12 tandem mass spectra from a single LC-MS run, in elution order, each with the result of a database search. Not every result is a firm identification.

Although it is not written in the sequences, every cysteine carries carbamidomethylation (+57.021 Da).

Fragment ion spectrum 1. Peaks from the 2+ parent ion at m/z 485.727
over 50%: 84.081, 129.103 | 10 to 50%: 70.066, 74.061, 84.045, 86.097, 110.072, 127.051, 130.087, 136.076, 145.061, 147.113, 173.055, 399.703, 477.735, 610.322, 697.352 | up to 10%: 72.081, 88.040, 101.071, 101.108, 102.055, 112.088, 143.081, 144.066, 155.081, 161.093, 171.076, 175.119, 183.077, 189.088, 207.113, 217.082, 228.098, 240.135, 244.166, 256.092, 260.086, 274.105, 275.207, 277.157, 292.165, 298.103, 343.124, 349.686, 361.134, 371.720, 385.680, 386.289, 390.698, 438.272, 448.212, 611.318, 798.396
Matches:
1. GDTSGDYKK, 0.99
Mods: none | Calculated mass: 969.4403 Da | Bonds covered: 7 of 8
Annotation:
74.06: T immonium
84.08: K-17 immonium
88.04: D immonium
101.11: K immonium
129.10: y1-18
130.09: y1-17
136.08: Y immonium
145.06: a2
147.11: y1
173.06: b2
256.09: b3-18
260.09: internal SGD
274.11: b3
275.21: y2
277.16: y4^2
343.12: b4-18
361.13: b4
390.70: y7-18^2
399.70: y7^2
438.27: y3
448.21: y8-18^2
610.32: y5
697.35: y6
798.40: y7

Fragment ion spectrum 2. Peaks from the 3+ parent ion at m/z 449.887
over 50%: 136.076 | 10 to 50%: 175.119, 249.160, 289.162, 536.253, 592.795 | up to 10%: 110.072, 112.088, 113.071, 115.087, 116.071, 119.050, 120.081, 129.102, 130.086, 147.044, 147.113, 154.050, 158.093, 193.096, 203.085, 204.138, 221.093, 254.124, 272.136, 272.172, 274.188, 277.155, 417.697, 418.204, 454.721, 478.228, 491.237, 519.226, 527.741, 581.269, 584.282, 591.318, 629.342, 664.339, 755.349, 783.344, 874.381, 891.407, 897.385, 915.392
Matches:
1. YIYGNRYENR, 0.99
Mods: none | Calculated mass: 1346.6367 Da | Bonds covered: 7 of 9
Annotation:
112.09: R-17 immonium
136.08: Y immonium
158.09: y1-17
175.12: y1
193.10: internal YG-28
221.09: internal YG
249.16: a2
272.14: y2-17
277.16: b2
289.16: y2
417.70: y6-17^2
418.20: y3
454.72: y7^2
491.24: internal YGNR
527.74: y8-17^2
536.25: y8^2
581.27: y4
584.28: y9-17^2
592.80: y9^2
891.41: y7-17

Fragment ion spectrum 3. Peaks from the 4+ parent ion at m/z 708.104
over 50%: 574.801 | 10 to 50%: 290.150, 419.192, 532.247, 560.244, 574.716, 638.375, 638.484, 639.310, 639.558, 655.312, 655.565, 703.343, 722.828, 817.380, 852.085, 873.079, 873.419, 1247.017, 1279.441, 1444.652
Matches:
1. VLPGM[+15.9949]HHPIQMKPADSEKNNAVEDR, 0.45
2. VLPGMHHPIQM[+15.9949]KPADSEKNNAVEDR, 0.40
Localization is not certain.
Annotation (first sequence):
290.15: y2
419.19: y3
703.34: y6
722.83: y13^2
817.38: y7
873.08: y23^3
873.42: y23^3 M+1
1444.65: y13

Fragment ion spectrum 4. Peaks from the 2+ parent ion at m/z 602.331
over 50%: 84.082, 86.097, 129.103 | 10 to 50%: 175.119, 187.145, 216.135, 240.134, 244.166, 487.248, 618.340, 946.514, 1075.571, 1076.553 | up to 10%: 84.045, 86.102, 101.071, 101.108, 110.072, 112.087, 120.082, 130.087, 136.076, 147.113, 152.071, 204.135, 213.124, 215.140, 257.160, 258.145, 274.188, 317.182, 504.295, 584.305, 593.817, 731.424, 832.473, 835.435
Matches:
1. KENTLNMVVR, 0.99
Mods: none | Calculated mass: 1202.6441 Da | Bonds covered: 7 of 9
Annotation:
84.05: E-18 immonium
84.08: K-17 immonium
86.10: L/I immonium
101.11: a1
112.09: R-17 immonium
175.12: y1
240.13: b2-18
257.16: y2-17
258.15: b2
274.19: y2
504.30: y4
593.82: precursor-17^2
618.34: y5
731.42: y6
832.47: y7
946.51: y8

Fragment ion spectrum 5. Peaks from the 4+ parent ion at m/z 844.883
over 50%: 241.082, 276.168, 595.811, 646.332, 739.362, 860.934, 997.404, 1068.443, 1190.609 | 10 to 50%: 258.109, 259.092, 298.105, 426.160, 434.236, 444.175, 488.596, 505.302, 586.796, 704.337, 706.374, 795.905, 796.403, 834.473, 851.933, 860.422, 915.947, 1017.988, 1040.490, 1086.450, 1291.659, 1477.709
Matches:
1. EEGGENRDQAQEDAQEIADTPSGDKTSLETR, 0.90
Mods: none | Calculated mass: 3375.4935 Da | Bonds covered: 11 of 30
Annotation:
241.08: b2-18
258.11: internal QE
259.09: b2
276.17: y2
298.11: b3-18
444.18: b8^2
586.80: y11-18^2
595.81: y11^2
646.33: y12^2
706.37: y6
739.36: y14^2
795.91: y15^2
834.47: y7
860.42: y16^2
915.95: y17-17^2
997.40: b9-18
1068.44: b10-18
1086.45: b10
1190.61: y11
1291.66: y12
1477.71: y14

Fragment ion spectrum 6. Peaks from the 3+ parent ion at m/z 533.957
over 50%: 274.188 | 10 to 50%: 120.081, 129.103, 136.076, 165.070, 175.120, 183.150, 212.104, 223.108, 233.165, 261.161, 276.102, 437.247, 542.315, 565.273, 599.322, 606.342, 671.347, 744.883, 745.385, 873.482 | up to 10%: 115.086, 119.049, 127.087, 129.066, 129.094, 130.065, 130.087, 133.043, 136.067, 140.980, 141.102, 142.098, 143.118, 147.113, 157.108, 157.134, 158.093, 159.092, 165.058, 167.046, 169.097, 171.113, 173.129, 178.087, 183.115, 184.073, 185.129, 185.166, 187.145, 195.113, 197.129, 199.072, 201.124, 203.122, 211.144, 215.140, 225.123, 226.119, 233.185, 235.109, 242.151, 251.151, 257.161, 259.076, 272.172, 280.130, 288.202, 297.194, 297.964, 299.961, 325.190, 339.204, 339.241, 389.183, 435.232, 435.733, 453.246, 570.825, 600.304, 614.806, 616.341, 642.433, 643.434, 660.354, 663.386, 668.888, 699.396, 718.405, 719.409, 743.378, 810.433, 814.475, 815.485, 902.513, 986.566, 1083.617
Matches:
1. M[+15.9949]QIGAPIKENIDVR, 0.99
Mods: oxidation on M1 | Calculated mass: 1598.8450 Da | Bonds covered: 10 of 13
Annotation:
157.11: y1-18
158.09: y1-17
175.12: y1
195.11: y3^2
212.10: b2-64
226.12: internal GAP
242.15: internal IGA
257.16: y2-17
259.08: b2-17
274.19: y2
276.10: b2
325.19: b3-64
339.20: internal IGAP
339.24: internal PIK
389.18: b3
437.25: y7^2
453.25: b5-64
542.32: y9^2
599.32: y5-17
606.34: y11^2
616.34: y5
663.39: b7-64
718.41: y13-17^2
745.39: y6
873.48: y7
986.57: y8
1083.62: y9

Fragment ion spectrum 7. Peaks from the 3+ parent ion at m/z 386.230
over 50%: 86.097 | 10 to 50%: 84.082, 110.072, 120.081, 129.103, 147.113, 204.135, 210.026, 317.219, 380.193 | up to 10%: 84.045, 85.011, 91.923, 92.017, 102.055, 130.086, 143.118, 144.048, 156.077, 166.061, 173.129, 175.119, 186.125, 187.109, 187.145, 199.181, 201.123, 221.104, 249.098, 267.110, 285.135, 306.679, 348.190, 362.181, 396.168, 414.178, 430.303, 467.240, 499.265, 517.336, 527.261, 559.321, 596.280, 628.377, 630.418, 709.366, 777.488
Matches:
1. IEHFISILGK, 0.99
Mods: none | Calculated mass: 1155.6652 Da | Bonds covered: 7 of 9
Annotation:
84.05: E-18 immonium
84.08: K-17 immonium
86.10: L/I immonium
102.06: E immonium
110.07: H immonium
120.08: F immonium
129.10: y1-18
130.09: y1-17
147.11: y1
173.13: internal IS-28
186.13: y2-18
187.11: y2-17
201.12: internal IS
204.14: y2
249.10: internal EH-18
267.11: internal EH
285.14: internal HF
317.22: y3
348.19: internal FIS
362.18: b3-18
380.19: b3
396.17: internal EHF-18
414.18: internal EHF
430.30: y4
499.27: a4
517.34: y5
527.26: b4
630.42: y6
709.37: b6-18
777.49: y7

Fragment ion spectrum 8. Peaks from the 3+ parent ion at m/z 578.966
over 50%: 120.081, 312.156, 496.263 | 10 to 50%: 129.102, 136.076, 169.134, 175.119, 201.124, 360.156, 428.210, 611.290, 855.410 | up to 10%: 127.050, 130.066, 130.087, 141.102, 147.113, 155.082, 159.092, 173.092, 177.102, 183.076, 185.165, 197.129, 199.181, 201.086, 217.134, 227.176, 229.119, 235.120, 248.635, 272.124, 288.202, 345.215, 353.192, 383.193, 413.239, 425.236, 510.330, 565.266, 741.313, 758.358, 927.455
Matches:
1. EAAPVDLLAPFDPHSR, 0.90
Mods: none | Calculated mass: 1733.8737 Da | Bonds covered: 7 of 15
Annotation:
120.08: F immonium
169.13: internal PV-28
173.09: a2
175.12: y1
183.08: b2-18
197.13: internal PV
199.18: internal LL-28
201.09: b2
201.12: internal DL-28
227.18: internal LL
229.12: internal DL
235.12: internal PH
248.64: y4^2
272.12: b3
312.16: internal PVD
360.16: internal PFD
383.19: internal APVD
413.24: internal DLLA
428.21: y7^2
496.26: y4
565.27: b6-18
611.29: y5
758.36: y6
855.41: y7

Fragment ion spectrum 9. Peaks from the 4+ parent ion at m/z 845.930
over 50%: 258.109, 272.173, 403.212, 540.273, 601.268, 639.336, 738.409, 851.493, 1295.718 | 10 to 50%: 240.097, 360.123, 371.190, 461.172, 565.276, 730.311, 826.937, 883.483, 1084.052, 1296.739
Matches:
1. VEQELTPDM[+15.9949]LQEWLDELTETLLVVHMPR, 0.90
Mods: oxidation on M9 | Calculated mass: 3379.6680 Da | Bonds covered: 9 of 27
Annotation:
240.10: internal EQ-18
258.11: internal EQ
272.17: y2
360.12: internal PDM[+15.9949]
371.19: internal QEL
403.21: y3
461.17: internal TPDM[+15.9949]
540.27: y4
601.27: internal PDM[+15.9949]LQ
639.34: y5
730.31: internal PDM[+15.9949]LQE
738.41: y6
826.94: y14^2
851.49: y7
883.48: y15^2
1295.72: y11

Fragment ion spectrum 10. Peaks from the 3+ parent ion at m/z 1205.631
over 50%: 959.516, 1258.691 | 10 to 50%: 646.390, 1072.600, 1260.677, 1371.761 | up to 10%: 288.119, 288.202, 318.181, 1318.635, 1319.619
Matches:
1. GFLTDPDTDAATIQQVSEAVLALWLPTDSATVLR, 0.40
2. GFLTDPDTDAATIQQVSEAVLAIWLPTDSATVLR, 0.20
The sequence fits with Ile and with Leu.
Annotation (first sequence):
288.12: internal TDA
288.20: y2
318.18: b3
646.39: y6
959.52: y9
1072.60: y10
1258.69: y11
1371.76: y12

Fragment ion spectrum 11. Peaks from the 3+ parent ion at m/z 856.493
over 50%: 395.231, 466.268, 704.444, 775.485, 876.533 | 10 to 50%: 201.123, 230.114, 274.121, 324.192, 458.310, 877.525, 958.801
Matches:
1. [-17.0265]-QVLAAIVEKEAVDLTQTAFVVIAR, 0.90
Mods: cyclisation to pyroglutamate on the N-terminus | Calculated mass: 2566.4370 Da | Bonds covered: 7 of 23
Annotation:
230.11: internal TQ
324.19: b3
395.23: b4
458.31: y4
466.27: b5
704.44: y6
775.49: y7
876.53: y8

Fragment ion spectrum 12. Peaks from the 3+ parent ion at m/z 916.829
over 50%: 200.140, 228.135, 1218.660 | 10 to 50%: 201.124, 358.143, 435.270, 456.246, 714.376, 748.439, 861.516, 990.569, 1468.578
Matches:
1. NILDLSPFTVTDLTPMEIVVDIFR, 0.90
Mods: none | Calculated mass: 2747.4456 Da | Bonds covered: 7 of 23
Annotation:
200.14: a2
201.12: internal LS
228.14: b2
358.14: internal PME
435.27: y3
456.25: b4
748.44: y6
861.52: y7
990.57: y8
1218.66: y10

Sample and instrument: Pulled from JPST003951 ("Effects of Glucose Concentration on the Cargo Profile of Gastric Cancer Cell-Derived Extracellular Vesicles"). The sample material stems from Mus musculus. Conditions of this sample: strain: GAN-KP gastric cancer cells; material: extracellular vesicles from conditioned medium. The peptides come from proteins digested with trypsin. Instrument: Q Exactive.